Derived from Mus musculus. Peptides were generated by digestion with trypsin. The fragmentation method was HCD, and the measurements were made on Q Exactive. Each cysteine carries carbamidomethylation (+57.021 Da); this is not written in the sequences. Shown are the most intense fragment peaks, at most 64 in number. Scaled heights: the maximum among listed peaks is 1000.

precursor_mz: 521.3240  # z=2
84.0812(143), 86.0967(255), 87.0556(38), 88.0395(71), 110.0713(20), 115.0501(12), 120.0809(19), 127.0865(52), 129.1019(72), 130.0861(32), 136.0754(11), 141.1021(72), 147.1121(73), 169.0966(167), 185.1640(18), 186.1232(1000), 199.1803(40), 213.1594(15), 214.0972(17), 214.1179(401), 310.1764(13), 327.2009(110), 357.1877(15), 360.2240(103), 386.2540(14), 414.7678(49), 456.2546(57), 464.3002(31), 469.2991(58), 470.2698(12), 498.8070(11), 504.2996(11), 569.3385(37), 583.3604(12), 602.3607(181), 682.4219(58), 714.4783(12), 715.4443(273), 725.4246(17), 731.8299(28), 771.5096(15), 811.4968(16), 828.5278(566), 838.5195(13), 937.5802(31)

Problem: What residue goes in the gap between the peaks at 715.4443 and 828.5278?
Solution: The match is leucine or isoleucine (L/I): gap 113.0835, residue mass 113.0841.

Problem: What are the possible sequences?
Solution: NVLLK[+114.0429]NVK
Posterior probability: 99%

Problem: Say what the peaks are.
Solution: {"84.08": "imm K-NH3", "86.10": "imm L/I", "87.06": "a_1", "129.10": "y_1-H2O", "130.09": "y_1-NH3", "147.11": "y_1", "185.16": "VL-CO internal", "186.12": "a_2", "213.16": "VL internal", "214.12": "b_2", "310.18": "b_3-NH3", "327.20": "b_3", "357.19": "K[+114.0429]N internal", "360.22": "y_3", "414.77": "y_6++", "456.25": "K[+114.0429]NV internal", "464.30": "y_7++", "470.27": "LK[+114.0429]N internal", "569.34": "LK[+114.0429]NV internal", "602.36": "y_4", "682.42": "b_5", "715.44": "y_5", "811.50": "y_6-NH3", "828.53": "y_6"}

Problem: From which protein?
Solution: Serine/threonine-protein kinase Sgk1 (Sgk1, Q9WVC6), residues 148 to 155 (shared; other genes: 1).

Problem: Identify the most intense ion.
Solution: You are looking at a_2 at m/z 186.1232, which corresponds to the first 2 residues (NV), charge 1+, minus CO.